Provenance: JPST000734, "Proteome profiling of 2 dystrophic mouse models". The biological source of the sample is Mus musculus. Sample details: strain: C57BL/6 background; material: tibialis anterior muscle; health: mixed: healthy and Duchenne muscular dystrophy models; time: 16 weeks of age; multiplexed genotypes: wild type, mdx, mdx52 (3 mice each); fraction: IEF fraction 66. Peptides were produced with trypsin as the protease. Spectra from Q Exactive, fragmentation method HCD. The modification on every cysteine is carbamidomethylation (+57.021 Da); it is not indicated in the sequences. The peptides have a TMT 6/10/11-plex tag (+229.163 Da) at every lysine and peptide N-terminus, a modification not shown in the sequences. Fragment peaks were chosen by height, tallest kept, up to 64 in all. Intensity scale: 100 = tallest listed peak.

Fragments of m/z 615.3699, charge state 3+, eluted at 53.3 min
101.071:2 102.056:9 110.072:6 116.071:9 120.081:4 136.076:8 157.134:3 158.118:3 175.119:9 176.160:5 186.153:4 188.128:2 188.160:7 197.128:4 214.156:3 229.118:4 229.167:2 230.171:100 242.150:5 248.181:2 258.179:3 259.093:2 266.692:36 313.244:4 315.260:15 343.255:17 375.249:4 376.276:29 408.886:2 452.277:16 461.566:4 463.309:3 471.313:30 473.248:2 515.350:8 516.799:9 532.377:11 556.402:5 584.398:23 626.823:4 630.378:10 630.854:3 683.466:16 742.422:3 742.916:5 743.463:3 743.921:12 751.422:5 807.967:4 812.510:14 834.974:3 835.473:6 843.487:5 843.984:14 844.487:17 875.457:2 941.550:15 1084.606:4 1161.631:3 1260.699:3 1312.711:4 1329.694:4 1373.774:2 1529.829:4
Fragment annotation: immonium Q at 101.071, immonium E at 102.056, y1 at 175.119, int. QL-CO at 214.156, int. EV at 229.118, intact tag at 230.171, int. QL at 242.150, y2-NH3++ at 258.179, int. EE at 259.093, y2++ at 266.692, a1 at 315.260, b1 at 343.255, y5++ at 452.277, b2 at 471.313, y2-NH3 at 515.350, y6++ at 516.799, y2 at 532.377, a3 at 556.402, b3 at 584.398, y8++ at 630.854, y10-H2O++ at 742.422, y10-NH3++ at 742.916, y10++ at 751.422, b5 at 812.510, b6 at 941.550, y8 at 1260.699, b9 at 1312.711, y9 at 1373.774
Best candidate: LQLEVEEQ[Deamidated]LKR
Match probability: 60%
Could also be: LQLVEEEQ[Deamidated]LKR 35%
Two adjacent residues could be the other way round.
Precursor neutral mass: 1843.088 Da